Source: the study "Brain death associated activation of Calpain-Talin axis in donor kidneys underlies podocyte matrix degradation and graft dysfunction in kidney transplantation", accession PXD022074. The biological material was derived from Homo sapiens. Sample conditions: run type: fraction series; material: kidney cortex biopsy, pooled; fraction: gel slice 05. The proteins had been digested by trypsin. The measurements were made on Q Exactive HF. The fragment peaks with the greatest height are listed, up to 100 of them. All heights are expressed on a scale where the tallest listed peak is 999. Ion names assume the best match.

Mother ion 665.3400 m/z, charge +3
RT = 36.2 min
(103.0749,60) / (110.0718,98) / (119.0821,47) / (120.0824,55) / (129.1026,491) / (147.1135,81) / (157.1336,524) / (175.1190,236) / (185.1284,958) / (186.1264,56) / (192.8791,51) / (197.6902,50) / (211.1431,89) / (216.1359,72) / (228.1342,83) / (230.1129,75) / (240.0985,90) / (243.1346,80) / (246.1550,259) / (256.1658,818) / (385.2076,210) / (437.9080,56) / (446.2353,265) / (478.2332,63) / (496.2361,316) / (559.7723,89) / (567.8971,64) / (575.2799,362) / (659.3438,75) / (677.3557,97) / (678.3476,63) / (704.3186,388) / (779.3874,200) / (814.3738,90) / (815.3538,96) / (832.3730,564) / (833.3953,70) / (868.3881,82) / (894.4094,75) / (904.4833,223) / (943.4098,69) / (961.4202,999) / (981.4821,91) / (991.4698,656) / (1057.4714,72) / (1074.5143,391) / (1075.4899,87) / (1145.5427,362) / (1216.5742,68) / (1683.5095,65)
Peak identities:
m/z 147.1135: y1
m/z 678.3476: y6
m/z 779.3874: y7
m/z 894.4094: y8
m/z 991.4698: y9
m/z 496.2361: y9²⁺
m/z 659.3438: y12²⁺
m/z 216.1359: b2
m/z 677.3557: b7
m/z 904.4833: b9
m/z 129.1026: y1-H2O
m/z 120.0824: F immonium
Leading candidate: SKFSGAVLNVPDTSDNSKK (confidence 90%)
Modified residues: none; Share of listed intensity explained: 23%; Bonds covered: 8 of 18; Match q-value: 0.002